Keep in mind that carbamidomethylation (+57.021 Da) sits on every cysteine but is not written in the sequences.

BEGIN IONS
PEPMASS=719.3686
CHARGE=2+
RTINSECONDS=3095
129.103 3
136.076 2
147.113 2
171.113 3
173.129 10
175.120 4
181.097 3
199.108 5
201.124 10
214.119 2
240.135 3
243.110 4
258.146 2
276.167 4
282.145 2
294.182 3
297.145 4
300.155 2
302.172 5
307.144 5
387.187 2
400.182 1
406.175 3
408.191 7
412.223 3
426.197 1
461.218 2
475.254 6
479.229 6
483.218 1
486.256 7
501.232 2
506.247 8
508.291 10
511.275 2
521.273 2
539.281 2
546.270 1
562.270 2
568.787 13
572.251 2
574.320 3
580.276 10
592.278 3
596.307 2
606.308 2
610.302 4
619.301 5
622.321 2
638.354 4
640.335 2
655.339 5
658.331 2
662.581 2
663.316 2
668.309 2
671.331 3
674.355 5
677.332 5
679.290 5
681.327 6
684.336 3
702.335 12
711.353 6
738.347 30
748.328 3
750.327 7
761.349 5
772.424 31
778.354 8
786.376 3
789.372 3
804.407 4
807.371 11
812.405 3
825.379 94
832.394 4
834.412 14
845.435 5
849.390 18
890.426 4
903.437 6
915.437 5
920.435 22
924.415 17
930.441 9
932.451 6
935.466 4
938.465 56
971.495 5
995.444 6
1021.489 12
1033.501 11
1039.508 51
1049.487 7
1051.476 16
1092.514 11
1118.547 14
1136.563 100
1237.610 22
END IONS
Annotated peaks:
129.10,y1-18
147.11,y1
171.11,internal TP-28
173.13,a2
181.10,internal TP-18
199.11,internal TP
201.12,b2
240.14,internal ISG-18
258.15,internal ISG
282.15,internal TPT-18
300.16,internal TPT
302.17,b3
307.14,y2
408.19,y3
461.22,y4-18
479.23,y4
562.27,y5-18
568.79,y11^2
580.28,y5
610.30,y12-18^2
663.32,y6-18
681.33,y6
738.35,y7
807.37,y8-18
825.38,y8
938.47,y9
1039.51,y10
1118.55,y11-18
1136.56,y11
1237.61,y12
Peptide candidates:
1) TVTPTISGTTATCK (very high)
Mods: only the fixed ones
Theoretical neutral mass: 1436.7181 Da
Intensity explained: 55%
From protein: SAG-related sequence SRS15C (BN1205_011402, V4Z795)
Protein positions: 57-70
Precursor neutral mass: 1436.723 Da
Apparently also in the isolation window: NQYTCPTVNVDK/2 at m/z 719.84, with b2 243.11, b3 406.18, y4 475.25, y5 574.32, y7 772.42, y8 932.45, y9 1033.50

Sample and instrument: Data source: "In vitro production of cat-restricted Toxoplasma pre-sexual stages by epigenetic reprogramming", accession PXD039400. The study's record names Homo sapiens and Toxoplasma gondii RH. Recorded for this sample: strain: RH AP2XII-1 mAID / AP2XI-2 mAID; material: infected human foreskin fibroblast cells; genotype: AP2XII-1 and AP2XI-2 conditional double knockdown (auxin-inducible degron); treatment: indole-3-acetic acid (AP2 depletion); time: 48 h; medium: DMEM with 10% fetal bovine serum. Protein digestion was performed with trypsin. Measurements were performed with Q Exactive HF as the instrument.